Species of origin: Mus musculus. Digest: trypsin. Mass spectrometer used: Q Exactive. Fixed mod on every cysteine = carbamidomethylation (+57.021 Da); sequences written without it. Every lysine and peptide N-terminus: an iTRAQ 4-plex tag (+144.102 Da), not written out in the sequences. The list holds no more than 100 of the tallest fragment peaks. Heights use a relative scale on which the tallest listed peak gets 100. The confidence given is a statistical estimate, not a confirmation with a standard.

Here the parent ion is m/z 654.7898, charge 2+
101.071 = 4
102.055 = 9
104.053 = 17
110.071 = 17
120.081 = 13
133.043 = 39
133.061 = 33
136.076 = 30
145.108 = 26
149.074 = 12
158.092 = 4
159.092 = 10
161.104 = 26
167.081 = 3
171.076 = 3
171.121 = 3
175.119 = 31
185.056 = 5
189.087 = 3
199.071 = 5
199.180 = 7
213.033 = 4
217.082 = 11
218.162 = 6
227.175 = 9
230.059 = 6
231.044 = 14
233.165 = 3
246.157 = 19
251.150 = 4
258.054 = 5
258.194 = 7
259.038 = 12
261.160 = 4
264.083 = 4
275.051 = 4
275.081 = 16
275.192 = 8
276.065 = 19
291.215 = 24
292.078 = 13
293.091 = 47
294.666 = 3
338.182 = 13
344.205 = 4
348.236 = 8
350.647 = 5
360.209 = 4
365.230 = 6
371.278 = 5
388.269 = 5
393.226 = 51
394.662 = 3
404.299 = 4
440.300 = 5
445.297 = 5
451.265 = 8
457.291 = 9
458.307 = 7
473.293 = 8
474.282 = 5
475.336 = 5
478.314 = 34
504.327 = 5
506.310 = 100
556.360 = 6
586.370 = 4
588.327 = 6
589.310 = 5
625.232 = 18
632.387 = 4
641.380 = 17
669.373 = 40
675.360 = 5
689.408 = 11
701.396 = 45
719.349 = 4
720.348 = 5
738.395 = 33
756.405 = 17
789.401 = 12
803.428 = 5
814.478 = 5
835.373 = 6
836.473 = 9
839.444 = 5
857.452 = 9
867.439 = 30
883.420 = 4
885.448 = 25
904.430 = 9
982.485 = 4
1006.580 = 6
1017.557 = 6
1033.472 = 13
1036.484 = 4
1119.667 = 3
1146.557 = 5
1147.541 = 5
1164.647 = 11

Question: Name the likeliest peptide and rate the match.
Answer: TFLYSEMCN
Conf.: 0.99

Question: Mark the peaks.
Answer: y(1) = 133.061; y(2) = 293.091; b(1) = 246.157; b(2) = 393.226; b(3) = 506.310; b(4) = 669.373; b(5) = 756.405; b(6) = 885.448; y(2)-H2O = 275.081; y(2)-NH3 = 276.065; b(5)-H2O = 738.395; b(6)-H2O = 867.439; a(1) = 218.162; a(2) = 365.230; a(3) = 478.314; a(4) = 641.380; a(6) = 857.452; int SE-CO = 189.087; int SE-H2O = 199.071; int SE = 217.082; int FL-CO = 233.165; int FL = 261.160; int MC-CO = 264.083; int MC = 292.078; immonium E = 102.055; immonium M = 104.053; immonium F = 120.081; immonium C(cam) = 133.043; immonium Y = 136.076; intact tag = 145.108

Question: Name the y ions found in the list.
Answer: y1 and y2.

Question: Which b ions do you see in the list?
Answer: b1, b2, b3, b4, b5 and b6.